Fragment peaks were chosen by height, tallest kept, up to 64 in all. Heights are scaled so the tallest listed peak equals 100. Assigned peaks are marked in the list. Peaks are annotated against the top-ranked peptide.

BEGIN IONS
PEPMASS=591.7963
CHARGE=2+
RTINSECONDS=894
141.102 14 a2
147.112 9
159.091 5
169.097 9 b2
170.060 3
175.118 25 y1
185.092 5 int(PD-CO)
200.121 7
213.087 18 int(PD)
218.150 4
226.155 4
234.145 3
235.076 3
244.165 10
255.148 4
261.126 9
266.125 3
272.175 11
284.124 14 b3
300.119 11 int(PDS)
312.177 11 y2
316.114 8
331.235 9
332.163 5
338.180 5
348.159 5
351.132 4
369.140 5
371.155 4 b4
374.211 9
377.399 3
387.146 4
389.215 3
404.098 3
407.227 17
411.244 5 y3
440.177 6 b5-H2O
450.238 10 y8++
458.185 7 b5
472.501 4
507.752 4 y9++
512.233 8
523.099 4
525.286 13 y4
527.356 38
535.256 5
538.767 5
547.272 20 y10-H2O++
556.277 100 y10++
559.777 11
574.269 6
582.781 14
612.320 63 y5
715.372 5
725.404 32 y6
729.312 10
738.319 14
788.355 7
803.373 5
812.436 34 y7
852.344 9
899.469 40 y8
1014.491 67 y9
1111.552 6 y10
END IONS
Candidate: APDSSISNVHR
Assignment confidence: firm, 99%
Lower-ranked matches: n/a
PTMs: none; Elemental formula: C48H79N17O18; Theoretical neutral mass: 1181.5789 Da; Mass error: -0.7 ppm; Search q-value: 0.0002; Order not shown by the fragments: none

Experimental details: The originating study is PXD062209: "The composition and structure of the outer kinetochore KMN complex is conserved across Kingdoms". Sample from Arabidopsis thaliana. The sample: material: cell suspension culture; extract: GSrhino affinity purification, on-bead digest. Peptides were produced with trypsin as the protease. Acquisition was done on Q Exactive.